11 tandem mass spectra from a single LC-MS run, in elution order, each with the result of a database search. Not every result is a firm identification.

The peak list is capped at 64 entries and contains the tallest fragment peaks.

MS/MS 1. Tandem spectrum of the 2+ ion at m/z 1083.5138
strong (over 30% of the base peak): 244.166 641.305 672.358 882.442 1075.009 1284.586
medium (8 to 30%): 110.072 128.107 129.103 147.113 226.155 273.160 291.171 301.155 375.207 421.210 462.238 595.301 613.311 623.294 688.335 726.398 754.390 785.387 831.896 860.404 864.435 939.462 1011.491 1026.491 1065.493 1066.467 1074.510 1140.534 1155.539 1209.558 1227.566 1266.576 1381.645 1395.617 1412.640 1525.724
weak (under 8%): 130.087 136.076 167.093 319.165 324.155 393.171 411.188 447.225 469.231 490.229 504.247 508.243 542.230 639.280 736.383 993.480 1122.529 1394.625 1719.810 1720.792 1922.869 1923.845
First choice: [+42.0106]-LYQGHLQEESGPPPESMPK [85%]
Chemical formula: C95H144N24O32S; Theoretical neutral mass: 2165.0099 Da; Precursor mass error: +1.4 ppm; Cleavages seen: 16 of 18; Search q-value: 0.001; Protein match: Small ribosomal subunit protein mS40 (MRPS18B, Q9Y676); Observed mass: 2165.013 Da
Identified fragments: immonium H = 110.072, a1 = 128.107, y1-H2O = 129.103, y1-NH3 = 130.087, immonium Y = 136.076, y1 = 147.113, y2-H2O = 226.155, y2 = 244.166, a2 = 291.171, b2-H2O = 301.155, b2 = 319.165, internal PPE = 324.155, y3 = 375.207, internal PPES = 411.188, internal PPPE = 421.210, b3 = 447.225, y4 = 462.238, b4 = 504.247, internal PPPES = 508.243, internal PPESM = 542.230, a5 = 613.311, b5-H2O = 623.294, internal PPPESM = 639.280, b5 = 641.305, y6 = 688.335, a6 = 726.398, b6-H2O = 736.383, b6 = 754.390, y7 = 785.387, y15^2 = 831.896, y16^2 = 860.404, b7-H2O = 864.435, b7 = 882.442, y9 = 939.462, b8-H2O = 993.480, b8 = 1011.491, y10 = 1026.491, p-H2O^2 = 1074.510, p-NH3^2 = 1075.009, b9-H2O = 1122.529, b9 = 1140.534, y11 = 1155.539, b10-H2O = 1209.558, b10 = 1227.566, b11-H2O = 1266.576, b11 = 1284.586, b12 = 1381.645, y13-H2O = 1394.625, y13-NH3 = 1395.617, y13 = 1412.640, y14 = 1525.724, y16 = 1719.810, b17 = 1922.869

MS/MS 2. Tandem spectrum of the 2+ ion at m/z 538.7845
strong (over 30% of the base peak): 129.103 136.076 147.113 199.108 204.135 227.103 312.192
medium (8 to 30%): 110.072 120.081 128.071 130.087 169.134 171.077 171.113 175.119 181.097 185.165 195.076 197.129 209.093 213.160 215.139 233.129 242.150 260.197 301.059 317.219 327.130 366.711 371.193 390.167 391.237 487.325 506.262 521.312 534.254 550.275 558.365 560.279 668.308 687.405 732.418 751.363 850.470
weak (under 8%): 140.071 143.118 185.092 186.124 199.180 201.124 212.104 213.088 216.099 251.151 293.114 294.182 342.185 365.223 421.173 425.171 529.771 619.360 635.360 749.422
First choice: [+26.0157]-EAYEAGLIGK [85%]
Theoretical neutral mass: 1075.5550 Da; Precursor mass error: -0.5 ppm; Cleavages seen: 7 of 9; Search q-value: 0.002; Protein match: NADH dehydrogenase [ubiquinone] flavoprotein 1, mitochondrial (NDUFV1, P49821); Observed mass: 1075.554 Da
Identified fragments: a1 = 128.071, y1-H2O = 129.103, y1-NH3 = 130.087, immonium Y = 136.076, internal GL-CO = 143.118, y1 = 147.113, internal GL = 171.113, y2-H2O = 186.124, a2 = 199.108, y2 = 204.135, b2-H2O = 209.093, b2 = 227.103, internal AGL = 242.150, internal YE = 293.114, y3 = 317.219, internal EAGL = 371.193, b3 = 390.167, internal YEAG = 421.173, y5 = 487.325, y6 = 558.365, y7 = 687.405, y8 = 850.470

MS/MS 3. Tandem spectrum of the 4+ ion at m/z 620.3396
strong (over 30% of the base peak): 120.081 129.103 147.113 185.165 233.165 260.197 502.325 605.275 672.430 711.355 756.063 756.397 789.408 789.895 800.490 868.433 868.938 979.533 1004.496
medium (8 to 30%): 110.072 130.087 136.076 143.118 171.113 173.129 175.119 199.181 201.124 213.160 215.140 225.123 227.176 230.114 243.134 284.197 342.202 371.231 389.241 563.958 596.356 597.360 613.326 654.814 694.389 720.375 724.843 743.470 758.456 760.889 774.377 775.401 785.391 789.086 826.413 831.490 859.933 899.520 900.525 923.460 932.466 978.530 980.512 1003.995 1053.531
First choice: IVSRPEELREDD[-18.0106]VGTGAGLLEIK [25%]; or IVSRPEELRED[-18.0106]DVGTGAGLLEIK [25%]; or IVS[-18.0106]RPEELREDDVGTGAGLLEIK [15%]; or IVSRPE[-18.0106]ELREDDVGTGAGLLEIK [10%]
Observed mass: 2477.329 Da
Identified fragments, assuming the first: y1-H2O = 129.103, y1-NH3 = 130.087, internal GL-CO = 143.118, y1 = 147.113, internal GL = 171.113, a2 = 185.165, internal LL-CO = 199.181, b2 = 213.160, internal EL-CO = 215.140, internal EL-H2O = 225.123, internal LL = 227.176, internal TGA = 230.114, internal EL = 243.134, y2 = 260.197, internal GLL = 284.197, y3-H2O = 371.231, y3 = 389.241, y4 = 502.325, y6 = 672.430, b12^2 = 711.355, y7 = 743.470, y21^3 = 756.063, y21^3 13C = 756.397, b13^2 = 760.889, y22^3 = 789.086, b14^2 = 789.408, y8 = 800.490, b16^2 = 868.433, b16^2 13C = 868.938, b18-H2O^2 = 923.460, b18^2 = 932.466

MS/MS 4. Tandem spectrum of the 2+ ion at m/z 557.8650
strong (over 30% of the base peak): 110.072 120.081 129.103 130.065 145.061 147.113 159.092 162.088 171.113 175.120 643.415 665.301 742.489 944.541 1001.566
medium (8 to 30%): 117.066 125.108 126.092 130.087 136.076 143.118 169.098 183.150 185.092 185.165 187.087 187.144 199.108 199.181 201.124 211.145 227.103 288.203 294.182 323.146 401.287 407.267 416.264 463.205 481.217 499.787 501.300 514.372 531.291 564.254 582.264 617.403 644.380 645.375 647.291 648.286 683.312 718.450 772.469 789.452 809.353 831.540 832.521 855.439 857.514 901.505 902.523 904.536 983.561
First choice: [+42.0106]-KILTPIIFK [85%]
Chemical formula: C56H95N11O12; Theoretical neutral mass: 1113.7162 Da; Precursor mass error: -0.6 ppm; Cleavages seen: 7 of 8; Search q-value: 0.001; Protein match: Small ribosomal subunit protein mS22 (MRPS22, P82650); Observed mass: 1113.715 Da
Identified fragments: immonium F = 120.081, y1-H2O = 129.103, y1-NH3 = 130.087, a1 = 143.118, y1 = 147.113, b1 = 171.113, y2 = 294.182, y3 = 407.267, y5 = 617.403, y6 = 718.450, y7 = 831.540

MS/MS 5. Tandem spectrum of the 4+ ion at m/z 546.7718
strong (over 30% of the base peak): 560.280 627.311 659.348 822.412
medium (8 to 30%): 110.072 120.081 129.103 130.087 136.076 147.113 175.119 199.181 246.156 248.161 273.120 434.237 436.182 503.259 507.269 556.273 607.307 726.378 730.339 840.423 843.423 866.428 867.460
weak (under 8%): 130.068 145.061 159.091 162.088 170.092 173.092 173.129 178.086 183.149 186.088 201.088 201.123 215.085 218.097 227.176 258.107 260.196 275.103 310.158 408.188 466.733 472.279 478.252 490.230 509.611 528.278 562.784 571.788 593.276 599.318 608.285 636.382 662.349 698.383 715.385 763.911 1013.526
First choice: [+42.0106]-ERVEAVNMAEGIIHDTETK [75%]
Observed mass: 2183.058 Da
Identified fragments: immonium H = 110.072, y1-H2O = 129.103, y1-NH3 = 130.087, y1 = 147.113, y2 = 248.161, internal AEG = 258.107, y4 = 478.252, y9^2 = 507.269, a4 = 528.278, b4 = 556.273, y10-H2O^2 = 562.784, y10^2 = 571.788, y5 = 593.276, a5 = 599.318, y11^2 = 607.307, b5 = 627.311, a6 = 698.383, b6 = 726.378, y6 = 730.339, b7-H2O = 822.412, b7 = 840.423, y7 = 843.423, y9 = 1013.526

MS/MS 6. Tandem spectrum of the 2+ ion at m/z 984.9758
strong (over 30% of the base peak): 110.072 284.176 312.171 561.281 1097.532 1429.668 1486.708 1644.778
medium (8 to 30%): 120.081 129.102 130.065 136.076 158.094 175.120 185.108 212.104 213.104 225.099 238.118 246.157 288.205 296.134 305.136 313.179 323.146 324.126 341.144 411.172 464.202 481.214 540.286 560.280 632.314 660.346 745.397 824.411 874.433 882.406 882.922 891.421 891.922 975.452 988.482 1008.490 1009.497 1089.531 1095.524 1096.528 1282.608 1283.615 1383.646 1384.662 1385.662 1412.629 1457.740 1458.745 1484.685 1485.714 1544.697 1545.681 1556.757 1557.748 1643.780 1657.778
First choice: [+26.0157]-VWLDPNETNEIANANSR [85%]
Theoretical neutral mass: 1967.9337 Da; Precursor mass error: +1.7 ppm; Cleavages seen: 10 of 16; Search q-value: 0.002; Protein match: Large ribosomal subunit protein eL19 (RPL19, P84098); Observed mass: 1967.937 Da
Identified fragments: y1-NH3 = 158.094, y1 = 175.120, a2 = 284.176, b2 = 312.171, internal PNE = 341.144, b4 = 540.286, y5 = 561.281, y6 = 632.314, y7 = 745.397, y8 = 874.433, y9 = 988.482, y10 = 1089.531, b9 = 1095.524, y13-NH3 = 1412.629, y13 = 1429.668, y14 = 1544.697, y15 = 1657.778

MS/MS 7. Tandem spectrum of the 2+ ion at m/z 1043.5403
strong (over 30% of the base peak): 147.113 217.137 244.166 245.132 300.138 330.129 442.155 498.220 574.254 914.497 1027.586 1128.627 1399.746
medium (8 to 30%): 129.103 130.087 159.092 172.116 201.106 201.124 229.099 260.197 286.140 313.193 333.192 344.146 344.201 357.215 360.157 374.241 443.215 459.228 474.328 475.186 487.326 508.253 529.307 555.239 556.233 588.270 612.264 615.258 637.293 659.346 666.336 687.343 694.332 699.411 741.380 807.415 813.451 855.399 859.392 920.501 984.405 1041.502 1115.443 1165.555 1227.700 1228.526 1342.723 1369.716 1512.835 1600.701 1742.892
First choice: MLVDDIGDVTITND[-18.0106]GATILK [85%]
Chemical formula: C90H152N22O32S; Theoretical neutral mass: 2085.0664 Da; Precursor mass error: -0.2 ppm; Cleavages seen: 15 of 19; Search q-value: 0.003; Protein match: T-complex protein 1 subunit alpha (TCP1, P17987); Observed mass: 2085.066 Da
Identified fragments: y1-H2O = 129.103, y1-NH3 = 130.087, y1 = 147.113, internal VT = 201.124, a2 = 217.137, b2 = 245.132, y2 = 260.197, internal DIG = 286.140, internal VDD = 330.129, internal DDI = 344.146, b3 = 344.201, internal LVDD = 443.215, b4 = 459.228, y4 = 474.328, b5 = 574.254, a6 = 659.346, b6 = 687.343, y7 = 699.411, y8 = 813.451, b8 = 859.392, y9 = 914.497, y10 = 1027.586, b10-H2O = 1041.502, y11 = 1128.627, y12 = 1227.700, y13 = 1342.723, y14 = 1399.746, y15 = 1512.835, y17 = 1742.892

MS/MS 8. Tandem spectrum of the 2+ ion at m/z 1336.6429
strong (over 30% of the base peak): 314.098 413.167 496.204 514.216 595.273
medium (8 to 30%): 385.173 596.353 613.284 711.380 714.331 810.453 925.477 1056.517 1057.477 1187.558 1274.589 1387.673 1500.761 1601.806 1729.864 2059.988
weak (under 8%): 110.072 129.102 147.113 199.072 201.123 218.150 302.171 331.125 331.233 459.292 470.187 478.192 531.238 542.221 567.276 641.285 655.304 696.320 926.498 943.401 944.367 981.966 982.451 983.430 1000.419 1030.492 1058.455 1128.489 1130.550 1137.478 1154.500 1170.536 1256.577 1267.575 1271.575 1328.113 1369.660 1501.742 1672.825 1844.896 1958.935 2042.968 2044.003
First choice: [+26.0157]-DGDVTVTNDGATILSMMDVDHQIAK [90%]
Theoretical neutral mass: 2671.2469 Da; Precursor mass error: +9.1 ppm; Cleavages seen: 23 of 24; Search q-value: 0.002; Protein match: T-complex protein 1 subunit epsilon (CCT5, P48643); Observed mass: 2671.271 Da
Identified fragments: immonium H = 110.072, y1-H2O = 129.102, y1 = 147.113, b2 = 199.072, y2-NH3 = 201.123, y2 = 218.150, internal TVT = 302.171, b3 = 314.098, internal TND = 331.125, y3 = 331.233, a4 = 385.173, b4 = 413.167, y4 = 459.292, b5-H2O = 496.204, b5 = 514.216, b6-H2O = 595.273, y5 = 596.353, b6 = 613.284, b7-H2O = 696.320, y6 = 711.380, b7 = 714.331, y7 = 810.453, y8 = 925.477, b9 = 943.401, b10 = 1000.419, y19^2 = 1030.492, y9 = 1056.517, y21^2 = 1130.550, b12-H2O = 1154.500, y10-NH3 = 1170.536, y10 = 1187.558, y11-H2O = 1256.577, b13-H2O = 1267.575, y11 = 1274.589, p-NH3^2 = 1328.113, y12-H2O = 1369.660, y12 = 1387.673, y13 = 1500.761, y14 = 1601.806, y16 = 1729.864, y17 = 1844.896, y18 = 1958.935, y19-NH3 = 2042.968, y19 = 2059.988

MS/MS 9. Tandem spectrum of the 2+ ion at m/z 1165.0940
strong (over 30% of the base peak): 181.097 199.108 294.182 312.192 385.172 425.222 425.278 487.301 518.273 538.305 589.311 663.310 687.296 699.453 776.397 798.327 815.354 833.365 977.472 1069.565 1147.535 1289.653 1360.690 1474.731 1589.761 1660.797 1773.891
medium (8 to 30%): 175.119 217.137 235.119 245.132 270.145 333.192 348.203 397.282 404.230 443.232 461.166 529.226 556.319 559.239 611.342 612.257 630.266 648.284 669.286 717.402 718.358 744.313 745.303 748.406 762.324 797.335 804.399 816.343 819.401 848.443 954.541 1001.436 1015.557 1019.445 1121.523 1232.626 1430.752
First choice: MLPTIIADNAGYDSAD[-18.0106]LVAQLR [60%]; or MLPTIIADNAGYDS[-18.0106]ADLVAQLR [30%]
Protein match: T-complex protein 1 subunit beta (CCT2, P78371); Observed mass: 2328.173 Da
Identified fragments, assuming the first: y1 = 175.119, a2 = 217.137, b2 = 245.132, internal LPT-H2O = 294.182, internal LPT = 312.192, b4-H2O = 425.222, internal LPTI = 425.278, b4 = 443.232, y4 = 487.301, b5-H2O = 538.305, b5 = 556.319, internal PTIIAD = 611.342, y6 = 699.453, y9 = 954.541, y10 = 1069.565, y11 = 1232.626, y12 = 1289.653, y13 = 1360.690, y14 = 1474.731, y15 = 1589.761, y16 = 1660.797, y17 = 1773.891

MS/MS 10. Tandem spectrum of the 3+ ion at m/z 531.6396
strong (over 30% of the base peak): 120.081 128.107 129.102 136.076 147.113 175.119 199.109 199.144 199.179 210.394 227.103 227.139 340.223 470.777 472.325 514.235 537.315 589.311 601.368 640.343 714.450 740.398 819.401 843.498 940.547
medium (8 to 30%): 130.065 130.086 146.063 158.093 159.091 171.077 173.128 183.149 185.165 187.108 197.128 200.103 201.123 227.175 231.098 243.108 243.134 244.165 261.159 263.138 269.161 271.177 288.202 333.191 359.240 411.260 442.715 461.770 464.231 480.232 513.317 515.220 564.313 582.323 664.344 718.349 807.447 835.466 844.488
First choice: [+42.0106]-ALIAGGGAPEIELALR [85%]
Chemical formula: C71H121N19O22; Theoretical neutral mass: 1591.8934 Da; Precursor mass error: +2.3 ppm; Cleavages seen: 12 of 15; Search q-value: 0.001; Protein match: T-complex protein 1 subunit delta (CCT4, P50991); Observed mass: 1591.897 Da
Identified fragments: y1-NH3 = 158.093, y1 = 175.119, internal PE-CO = 199.109, a2 = 199.144, internal LI-CO = 199.179, internal PE = 227.103, b2 = 227.139, internal LI = 227.175, internal AGGG = 243.108, internal EI = 243.134, y2-NH3 = 271.177, y2 = 288.202, b3 = 340.223, y3 = 359.240, b4 = 411.260, y8-H2O^2 = 461.770, y8^2 = 470.777, y4 = 472.325, b7-H2O = 564.313, b7 = 582.323, y5 = 601.368, y6 = 714.450, y7 = 843.498, y8 = 940.547

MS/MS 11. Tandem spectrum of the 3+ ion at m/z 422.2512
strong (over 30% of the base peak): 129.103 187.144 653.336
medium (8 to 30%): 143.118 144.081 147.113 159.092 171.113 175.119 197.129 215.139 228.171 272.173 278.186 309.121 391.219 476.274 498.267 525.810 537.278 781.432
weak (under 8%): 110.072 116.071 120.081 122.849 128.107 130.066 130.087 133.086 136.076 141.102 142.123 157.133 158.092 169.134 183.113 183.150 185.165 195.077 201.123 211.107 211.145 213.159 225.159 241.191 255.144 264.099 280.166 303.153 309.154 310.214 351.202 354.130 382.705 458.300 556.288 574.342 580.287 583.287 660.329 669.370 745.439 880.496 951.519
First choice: TLVAVKPD[-18.0106]GVQR [85%]
Chemical formula: C56H97N17O16; Theoretical neutral mass: 1263.7299 Da; Precursor mass error: +1.5 ppm; Cleavages seen: 7 of 11; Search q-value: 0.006; Protein match: Nucleoside diphosphate kinase, mitochondrial (NME4, O00746); Observed mass: 1263.732 Da
Identified fragments: internal VA-CO = 143.118, y1-NH3 = 158.092, internal VA = 171.113, y1 = 175.119, internal LV-CO = 185.165, a2 = 187.144, internal PD[-18.0106] = 195.077, b2-H2O = 197.129, internal LV = 213.159, b2 = 215.139, internal VK = 228.171, y7-NH3^2 = 382.705, y7^2 = 391.219, y9^2 = 476.274, y10^2 = 525.810, y5 = 556.288, y6 = 653.336, y7 = 781.432, y8 = 880.496

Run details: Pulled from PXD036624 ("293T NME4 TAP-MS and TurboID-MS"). In terms of species, the sample is from Homo sapiens. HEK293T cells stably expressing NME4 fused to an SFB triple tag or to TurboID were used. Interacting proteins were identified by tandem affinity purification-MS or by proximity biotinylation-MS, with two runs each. The sample: strain: HEK293T; material: cells; treatment: bait: NME4. The digestion used trypsin. The mass spectrometer used was Q Exactive HF, with HCD as the fragmentation method.